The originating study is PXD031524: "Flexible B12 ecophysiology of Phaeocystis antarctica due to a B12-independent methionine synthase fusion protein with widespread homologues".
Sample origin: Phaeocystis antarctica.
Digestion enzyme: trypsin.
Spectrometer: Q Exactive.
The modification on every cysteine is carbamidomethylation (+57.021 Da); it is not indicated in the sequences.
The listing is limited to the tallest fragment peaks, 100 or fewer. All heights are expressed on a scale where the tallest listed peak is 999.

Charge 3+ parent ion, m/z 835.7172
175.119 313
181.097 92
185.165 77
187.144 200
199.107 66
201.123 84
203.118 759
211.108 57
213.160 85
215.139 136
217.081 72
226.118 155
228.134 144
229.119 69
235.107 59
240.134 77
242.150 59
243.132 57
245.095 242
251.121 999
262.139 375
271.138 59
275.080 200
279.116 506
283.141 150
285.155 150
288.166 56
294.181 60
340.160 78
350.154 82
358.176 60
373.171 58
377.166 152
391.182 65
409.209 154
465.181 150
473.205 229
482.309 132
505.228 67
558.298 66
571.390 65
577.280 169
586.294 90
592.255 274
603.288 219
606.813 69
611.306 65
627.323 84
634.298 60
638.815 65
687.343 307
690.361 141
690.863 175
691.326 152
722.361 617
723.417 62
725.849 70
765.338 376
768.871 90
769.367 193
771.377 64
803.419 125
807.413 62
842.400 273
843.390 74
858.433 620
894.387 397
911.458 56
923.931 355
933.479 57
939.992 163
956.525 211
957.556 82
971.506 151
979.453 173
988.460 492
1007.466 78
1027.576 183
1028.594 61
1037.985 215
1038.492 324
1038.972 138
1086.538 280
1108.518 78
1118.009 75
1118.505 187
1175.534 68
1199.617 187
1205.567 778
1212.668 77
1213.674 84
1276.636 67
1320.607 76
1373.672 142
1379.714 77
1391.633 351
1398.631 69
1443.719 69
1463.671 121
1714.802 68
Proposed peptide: GVNCVEYFSGGDRPYLVSGADDK
Conf.: very strong, 99%
Could also be: n/a
PTMs: only the fixed ones
Elemental formula: C108H161N29O38S
Mass error: +0.8 ppm
Cleavages seen: 11 of 22
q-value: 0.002
Residues whose order the peaks leave open: G1-N3, S9-L16, G19-A20, D22-K23
What each peak is:
988.460 y18++
262.139 y2
923.931 y17++
1038.492 y19++ isotope
592.255 y6
842.400 y16++
1037.985 y19++
1118.505 y20++ isotope
979.453 y18-H2O++
377.166 y3
691.326 y7
768.871 y15++
1118.009 y20++
505.228 y5
271.138 b3